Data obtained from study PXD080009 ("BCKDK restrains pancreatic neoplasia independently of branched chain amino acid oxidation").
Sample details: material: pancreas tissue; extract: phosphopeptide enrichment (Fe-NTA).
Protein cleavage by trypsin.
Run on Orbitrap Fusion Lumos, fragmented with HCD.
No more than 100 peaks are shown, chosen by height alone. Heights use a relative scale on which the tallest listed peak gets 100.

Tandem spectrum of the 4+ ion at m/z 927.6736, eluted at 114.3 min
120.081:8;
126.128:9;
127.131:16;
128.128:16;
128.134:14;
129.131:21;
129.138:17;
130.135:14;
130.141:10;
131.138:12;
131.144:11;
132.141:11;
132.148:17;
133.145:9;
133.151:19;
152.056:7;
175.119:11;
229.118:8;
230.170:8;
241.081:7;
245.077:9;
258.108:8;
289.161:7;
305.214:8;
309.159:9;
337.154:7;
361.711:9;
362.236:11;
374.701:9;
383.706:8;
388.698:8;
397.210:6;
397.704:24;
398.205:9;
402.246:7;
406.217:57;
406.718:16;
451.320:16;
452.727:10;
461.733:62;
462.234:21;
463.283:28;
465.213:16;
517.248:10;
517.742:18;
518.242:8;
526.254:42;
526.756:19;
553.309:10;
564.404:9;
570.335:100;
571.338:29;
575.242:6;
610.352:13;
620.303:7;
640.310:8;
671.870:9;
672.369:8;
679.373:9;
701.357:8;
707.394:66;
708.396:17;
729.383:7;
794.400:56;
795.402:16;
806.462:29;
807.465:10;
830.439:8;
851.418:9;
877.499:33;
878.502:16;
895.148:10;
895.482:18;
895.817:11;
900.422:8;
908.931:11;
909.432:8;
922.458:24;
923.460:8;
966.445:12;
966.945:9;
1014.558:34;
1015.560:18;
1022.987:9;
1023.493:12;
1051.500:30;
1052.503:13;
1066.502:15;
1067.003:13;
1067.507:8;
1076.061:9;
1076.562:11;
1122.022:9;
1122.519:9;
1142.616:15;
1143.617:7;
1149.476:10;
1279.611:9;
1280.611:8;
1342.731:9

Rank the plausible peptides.
#1 (+304.21)-GTFS(+79.97)DQELDAQSLDDEDDSLQHAVHPALNR: secure

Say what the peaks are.
imm. F: 120.081
tag reporter: 126.128
tag reporter: 127.131
tag reporter: 128.128
tag reporter: 128.134
tag reporter: 129.131
tag reporter: 129.138
tag reporter: 130.135
tag reporter: 130.141
tag reporter: 131.138
tag reporter: 131.144
tag reporter: 132.141
tag reporter: 132.148
tag reporter: 133.145
tag reporter: 133.151
y1: 175.119
internal LD: 229.118
internal DE: 245.077
internal QE: 258.108
y2: 289.161
cleaved tag: 305.214
b1: 362.236
y3: 402.246
b2: 463.283
y5-NH3: 553.309
y5: 570.335
y5 isotope: 571.338
b3: 610.352
y12^2: 671.870
y12^2 isotope: 672.369
b4-H3PO4: 679.373
y6: 707.394
y6 isotope: 708.396
y13^2: 729.383
b5-H3PO4: 794.400
b5-H3PO4 isotope: 795.402
y7: 806.462
y7 isotope: 807.465
y15^2: 851.418
y8: 877.499
y8 isotope: 878.502
y16-NH3^2: 900.422
y16^2: 908.931
y16^2 isotope: 909.432
b6-H3PO4: 922.458
b6-H3PO4 isotope: 923.460
y17^2: 966.445
y17^2 isotope: 966.945
y9: 1014.558
y9 isotope: 1015.560
y18^2: 1022.987
y18^2 isotope: 1023.493
b7-H3PO4: 1051.500
b7-H3PO4 isotope: 1052.503
y19^2: 1066.502
y19^2 isotope: 1067.003
y19^2 2nd isotope: 1067.507
y20-NH3^2: 1122.022
y20-NH3^2 isotope: 1122.519
y10: 1142.616
y10 isotope: 1143.617
b7: 1149.476
b9-H3PO4: 1279.611
b9-H3PO4 isotope: 1280.611
y12: 1342.731

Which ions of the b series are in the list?
b1, b2, b3 and b7.